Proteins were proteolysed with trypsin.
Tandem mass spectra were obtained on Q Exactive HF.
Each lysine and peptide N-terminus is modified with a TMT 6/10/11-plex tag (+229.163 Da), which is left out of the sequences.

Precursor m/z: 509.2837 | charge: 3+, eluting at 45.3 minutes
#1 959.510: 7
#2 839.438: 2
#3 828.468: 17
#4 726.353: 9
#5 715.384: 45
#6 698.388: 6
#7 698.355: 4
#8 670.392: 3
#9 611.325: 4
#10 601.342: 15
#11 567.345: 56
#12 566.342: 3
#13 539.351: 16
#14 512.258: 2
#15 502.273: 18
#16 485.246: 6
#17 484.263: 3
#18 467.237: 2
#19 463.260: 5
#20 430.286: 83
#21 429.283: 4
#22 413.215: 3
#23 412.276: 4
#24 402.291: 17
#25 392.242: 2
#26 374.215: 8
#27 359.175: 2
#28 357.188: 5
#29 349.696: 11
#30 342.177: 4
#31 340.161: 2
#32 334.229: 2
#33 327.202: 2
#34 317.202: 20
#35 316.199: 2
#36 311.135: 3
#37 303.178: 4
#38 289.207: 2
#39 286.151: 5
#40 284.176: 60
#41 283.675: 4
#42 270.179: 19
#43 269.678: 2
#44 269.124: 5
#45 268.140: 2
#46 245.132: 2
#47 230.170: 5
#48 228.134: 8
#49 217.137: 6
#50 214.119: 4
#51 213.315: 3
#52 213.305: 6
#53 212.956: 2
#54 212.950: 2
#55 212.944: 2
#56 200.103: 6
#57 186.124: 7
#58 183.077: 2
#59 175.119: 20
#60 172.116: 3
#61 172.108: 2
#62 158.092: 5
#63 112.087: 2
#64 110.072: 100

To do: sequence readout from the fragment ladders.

Taking the precursor at m/z 509.2837 with its charge of 3+, we get a neutral mass of 1524.829 Da.

Start at 19.018 (water plus a proton) and follow the y series from the C-terminus:
y1 175.119: +156.101 = R
y2 303.178: +128.059 = Q
y3 374.215: +71.037 = A
y4 502.273: +128.058 = Q
y5 601.342: +99.069 = V
y6 715.384: +114.042 = N
y7 828.468: +113.084 = L/I
y8 959.510: +131.042 = M
Between the last y ion and the whole peptide (MH+): 566.33 = a stretch that the mass alone does not identify

Beginning at a proton (1.007), read the b ions from the N-terminus:
b1 317.202: +316.195 = S with the terminal +229.16
b2 430.286: +113.084 = L/I
b3 567.345: +137.059 = H
b4 698.388: +131.043 = M

SLHMINVQAQR matches; calculated mass 1524.840 Da. The masses do not tell L from I, so that choice is not read from the ladders.

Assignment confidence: 0.99
Ions assigned: 175.119 [y1] | 303.178 [y2] | 374.215 [y3] | 502.273 [y4] | 601.342 [y5] | 715.384 [y6] | 828.468 [y7] | 959.510 [y8] | 317.202 [b1] | 430.286 [b2] | 567.345 [b3] | 284.176 [b3++] | 698.388 [b4] | 349.696 [b4++] | 463.260 [b6++] | 158.092 [y1-NH3] | 286.151 [y2-NH3] | 357.188 [y3-NH3] | 484.263 [y4-H2O] | 485.246 [y4-NH3] | 698.355 [y6-NH3] | 412.276 [b2-H2O] | 289.207 [a1] | 402.291 [a2] | 539.351 [a3] | 670.392 [a4] | 172.108 [internal-QA-CO] | 186.124 [internal-NV-CO] | 200.103 [internal-QA] | 214.119 [internal-NV] | 217.137 [internal-MI-CO] | 228.134 [internal-IN] | 245.132 [internal-MI] | 327.202 [internal-INV] | 342.177 [internal-NVQ] | 359.175 [internal-MIN] | 413.215 [internal-NVQA] | 110.072 [immonium H] | 112.087 [immonium R-NH3] | 230.170 [intact tag]